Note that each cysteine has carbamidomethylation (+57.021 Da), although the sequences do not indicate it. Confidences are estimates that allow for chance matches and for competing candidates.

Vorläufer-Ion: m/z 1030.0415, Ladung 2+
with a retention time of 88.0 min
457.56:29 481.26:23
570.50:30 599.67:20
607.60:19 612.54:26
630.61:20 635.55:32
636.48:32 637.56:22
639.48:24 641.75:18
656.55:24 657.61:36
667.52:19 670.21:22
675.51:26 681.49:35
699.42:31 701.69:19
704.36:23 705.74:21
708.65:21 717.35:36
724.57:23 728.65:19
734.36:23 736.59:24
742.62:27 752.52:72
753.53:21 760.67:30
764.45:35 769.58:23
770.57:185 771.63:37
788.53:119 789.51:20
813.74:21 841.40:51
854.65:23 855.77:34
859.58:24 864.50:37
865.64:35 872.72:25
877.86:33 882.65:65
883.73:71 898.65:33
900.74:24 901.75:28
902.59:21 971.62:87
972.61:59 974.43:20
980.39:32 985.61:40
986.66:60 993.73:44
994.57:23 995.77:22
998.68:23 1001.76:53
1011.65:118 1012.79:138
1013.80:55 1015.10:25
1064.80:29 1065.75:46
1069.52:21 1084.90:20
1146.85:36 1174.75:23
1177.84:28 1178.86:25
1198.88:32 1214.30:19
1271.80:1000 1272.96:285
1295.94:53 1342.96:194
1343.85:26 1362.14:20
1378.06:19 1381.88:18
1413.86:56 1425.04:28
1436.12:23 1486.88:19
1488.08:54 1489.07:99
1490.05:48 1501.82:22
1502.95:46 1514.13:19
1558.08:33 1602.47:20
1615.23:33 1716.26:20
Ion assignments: 1271.80 y11, 1272.96 y11 13C, 1342.96 y12, 770.57 b9-H2O or y15-H2O 2+, 788.53 b9, 986.66 y19 2+, 1413.86 y13, 1295.94 b14, 764.45 y6, 635.55 y5, 699.42 b8-H2O, 1343.85 y12 13C, 859.58 y7-H2O, 1174.75 y10, 789.51 b9 13C
Leading candidate: SMLIGGSAAPPSLIEGFQQR
Confidence in the match: 99%
Chemical formula: C90H147N25O28S
Calculated mass: 2058.0568 Da
Error: +5.6 ppm
Explained intensity: 43%
Bond coverage: 7 of 19
Organism: Myxococcus xanthus
Order not shown by the fragments: M2-S7, P11-I14, G16-R20

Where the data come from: Organism(s): Myxococcus xanthus DK 1622. Sample details: strain: DK1622; material: colony cells from interaction zone; medium: CTT agar (1.5%); pairing: wild type with wild type (non-boundary); genotype: wild type. The digesting enzyme was trypsin. Peptides were fragmented with CID and the spectra were recorded on LTQ Orbitrap Velos. Expect fragment mass errors of up to 0.5 m/z.